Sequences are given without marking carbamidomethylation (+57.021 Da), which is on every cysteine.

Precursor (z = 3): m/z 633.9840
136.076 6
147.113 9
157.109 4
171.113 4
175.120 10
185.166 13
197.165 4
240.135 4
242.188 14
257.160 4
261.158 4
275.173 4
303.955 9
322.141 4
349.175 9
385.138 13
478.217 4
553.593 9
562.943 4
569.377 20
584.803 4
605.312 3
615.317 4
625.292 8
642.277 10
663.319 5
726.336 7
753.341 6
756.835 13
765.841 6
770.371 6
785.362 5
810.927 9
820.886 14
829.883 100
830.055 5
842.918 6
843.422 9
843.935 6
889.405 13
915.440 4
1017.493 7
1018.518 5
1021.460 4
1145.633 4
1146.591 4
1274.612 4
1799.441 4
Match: IKPGDDEKKYTFESDK
Reliability: 0.99
Modified residues: none
Elemental formula: C84H130N20O30
Theoretical neutral mass: 1898.9262 Da
Mass error: +2.1 ppm
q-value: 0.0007
Organism: Mus musculus
Observed mass: 1898.930 Da
Order taken from the database: I1-K2, P3-K8, S14-D15
Marked peaks: y14^2 at 829.883 | b2 at 242.188 | y14-H2O^2 at 820.886 | internal-PGDD at 385.138 | y7 at 889.405 | internal-PGDDEK at 642.277 | y1 at 147.113 | y3 at 349.175 | y14^3 at 553.593 | y5 at 625.292 | y8 at 1017.493 | y6 at 726.336 | immonium Y at 136.076 | y4 at 478.217

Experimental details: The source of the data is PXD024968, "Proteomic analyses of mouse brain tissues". Sample organism: Mus musculus. The study examines brain proteome changes in a creatine transporter (Slc6a8) knockout mouse model of creatine transporter deficiency and the effect of intranasal dodecyl creatine ester treatment. Label-free proteomics was done on cortex, hippocampus, cerebellum, brain stem and muscle from wild-type, vehicle-treated knockout and treated knockout mice (8 per group). This run set holds vehicle-treated knockout and wild-type mice. The digesting enzyme was trypsin. Fragment spectra were generated by HCD and measured on Q Exactive HF.